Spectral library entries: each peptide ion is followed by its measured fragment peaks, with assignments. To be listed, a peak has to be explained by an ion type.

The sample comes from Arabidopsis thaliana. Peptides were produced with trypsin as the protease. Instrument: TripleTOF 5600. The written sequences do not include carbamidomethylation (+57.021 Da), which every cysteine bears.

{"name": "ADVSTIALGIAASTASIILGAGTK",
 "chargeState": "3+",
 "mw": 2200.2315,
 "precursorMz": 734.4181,
 "peaks": [[256.1643, 0.32, "internal IAA"], [376.2135, 0.24, "y4"], [433.2383, 0.79, "y5"], [546.3184, 0.32, "y6"], [569.2904, 0.24, "b6-H2O"], [587.3010, 0.36, "b6"], [658.3406, 0.52, "b7"], [659.4108, 0.87, "y7"], [772.4616, 0.40, "y17++"], [828.4619, 0.45, "b9"], [859.5274, 1.00, "y9"], [930.5650, 0.47, "y10"], [941.5340, 0.42, "b10"], [1012.5829, 0.22, "b11"], [1031.6062, 0.37, "y11"], [1189.6855, 0.40, "y13"]]}
Conf.: 0.99